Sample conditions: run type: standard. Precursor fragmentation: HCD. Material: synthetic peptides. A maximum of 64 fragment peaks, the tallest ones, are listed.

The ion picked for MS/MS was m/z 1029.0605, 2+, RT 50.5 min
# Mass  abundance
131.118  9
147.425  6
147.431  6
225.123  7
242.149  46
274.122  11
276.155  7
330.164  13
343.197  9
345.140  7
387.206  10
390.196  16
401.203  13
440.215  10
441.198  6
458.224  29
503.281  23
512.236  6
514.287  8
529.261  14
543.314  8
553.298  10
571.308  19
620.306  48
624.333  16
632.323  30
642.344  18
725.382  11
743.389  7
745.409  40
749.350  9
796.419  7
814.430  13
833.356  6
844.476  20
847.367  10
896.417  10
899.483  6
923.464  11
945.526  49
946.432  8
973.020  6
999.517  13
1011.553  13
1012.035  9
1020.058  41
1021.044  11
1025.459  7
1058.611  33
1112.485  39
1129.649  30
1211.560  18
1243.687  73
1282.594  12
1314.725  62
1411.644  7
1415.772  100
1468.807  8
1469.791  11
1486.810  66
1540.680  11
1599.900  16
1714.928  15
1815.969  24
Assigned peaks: 276.155 (y2); 390.196 (y3); 503.281 (y4); 632.323 (y5); 745.409 (y6); 844.476 (y7); 945.526 (y8); 1058.611 (y9); 1129.649 (y10); 1243.687 (y11); 1314.725 (y12); 1415.772 (y13); 1486.810 (y14); 1599.900 (y15); 1714.928 (y16); 1815.969 (y17); 242.149 (b2); 343.197 (b3); 458.224 (b4); 571.308 (b5); 642.344 (b6); 743.389 (b7); 814.430 (b8); 999.517 (b10); 1468.807 (y14-H2O); 1469.791 (y14-NH3); 899.483 (y17-H2O 2+); 225.123 (b2-NH3); 440.215 (b4-H2O); 441.198 (b4-NH3); 553.298 (b5-H2O); 624.333 (b6-H2O); 725.382 (b7-H2O); 796.419 (b8-H2O); 543.314 (a5); 1020.058 (p-H2O 2+); 330.164 (internal TDL); 345.140 (internal QTD); 401.203 (internal TDLA)
Peptide call: LQTDLATANAITVLELNEK, 0.99
Chemical formula: C89H153N23O32 | Theoretical neutral mass: 2056.1052 Da | Precursor error: +0.6 ppm | Share of listed intensity explained: 76% | Precursor neutral mass: 2056.106 Da